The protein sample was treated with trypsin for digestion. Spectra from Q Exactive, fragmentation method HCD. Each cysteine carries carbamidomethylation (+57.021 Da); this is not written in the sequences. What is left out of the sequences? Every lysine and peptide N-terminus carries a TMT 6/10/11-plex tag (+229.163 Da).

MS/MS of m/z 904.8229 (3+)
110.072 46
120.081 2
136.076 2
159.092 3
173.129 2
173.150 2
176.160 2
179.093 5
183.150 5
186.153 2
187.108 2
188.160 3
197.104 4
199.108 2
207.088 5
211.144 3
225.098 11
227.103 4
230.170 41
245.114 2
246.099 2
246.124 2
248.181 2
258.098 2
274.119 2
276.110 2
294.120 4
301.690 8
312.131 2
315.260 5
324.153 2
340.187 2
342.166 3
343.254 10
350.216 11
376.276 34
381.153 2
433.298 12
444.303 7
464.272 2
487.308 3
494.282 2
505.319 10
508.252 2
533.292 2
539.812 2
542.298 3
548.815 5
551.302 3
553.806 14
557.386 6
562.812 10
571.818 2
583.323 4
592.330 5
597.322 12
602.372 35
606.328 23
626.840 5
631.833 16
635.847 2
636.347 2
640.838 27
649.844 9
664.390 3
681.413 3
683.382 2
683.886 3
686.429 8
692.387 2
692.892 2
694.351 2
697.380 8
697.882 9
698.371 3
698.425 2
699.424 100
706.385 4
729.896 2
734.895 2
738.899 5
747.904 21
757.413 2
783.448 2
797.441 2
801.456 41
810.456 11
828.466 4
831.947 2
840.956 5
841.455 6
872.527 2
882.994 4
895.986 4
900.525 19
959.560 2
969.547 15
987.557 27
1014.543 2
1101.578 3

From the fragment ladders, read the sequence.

Precursor: m/z 904.8229; charge: 3+; neutral mass: 2711.447 Da.

y ladder from the C-terminus, baseline water + proton = 19.018:
y1 376.276: +357.258 = K(+229.16)
y2 505.319: +129.043 = E
y3 602.372: +97.053 = P
y4 699.424: +97.052 = P
y5 828.466: +129.042 = E
y6 1014.543: +186.077 = W
y7 1101.578: +87.035 = S
From the final y ion to the full peptide (MH+): 1610.88 = a gap, not read here

b series, N-terminal residue first, counted from a proton (1.007):
b1 343.254: +342.247 = L/I with the terminal +229.16
b2 444.303: +101.049 = T
b3 557.386: +113.083 = L/I
b4 686.429: +129.043 = E
b5 801.456: +115.027 = D
b6 900.525: +99.069 = V
b7 987.557: +87.032 = S

Across the two ladders, b 987.557 to the complement of y 1101.578: 624.33 = a gap, not read here

That gives LTLEDVS{624.33}SWEPPEK; these steps do not settle the rest. I and L are not distinguished.

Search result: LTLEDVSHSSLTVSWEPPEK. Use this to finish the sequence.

HSSLTV accounts for the 624.33 gap (calc. 624.323).
Calculated mass 2711.442 Da; observed 2711.447 Da.

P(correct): 0.99
Ion assignments: imm(H) 110.072; imm(W) 159.092; internal VS 187.108; internal SH-CO 197.104; internal EP-CO 199.108; internal SH-H2O 207.088; internal SH 225.098; internal EP 227.103; intact tag 230.170; internal SW-CO 246.124; internal SW 274.119; internal SHS-H2O 294.120; y3++ 301.690; internal SHS 312.131; a1 315.260; internal EPP 324.153; b1 343.254; y4++ 350.216; y1 376.276; b2 444.303; y2-H2O 487.308; y2 505.319; b8-H2O++ 553.806; b3 557.386; b8++ 562.812; b9-H2O++ 597.322; y3 602.372; b9++ 606.328; b10-H2O++ 640.838; b10++ 649.844; y4-H2O 681.413; b4 686.429; b11-H2O++ 697.380; b11-H2O++ isotope 697.882; y4 699.424; b11++ 706.385; b12-H2O++ 747.904; b5-H2O 783.448; b13-H2O++ 797.441; b5 801.456; y5-H2O 810.456; y5 828.466; b14-H2O++ 840.956; b14-H2O++ isotope 841.455; a6 872.527; b6 900.525; a7 959.560; b7-H2O 969.547; b7 987.557; y6 1014.543; y7 1101.578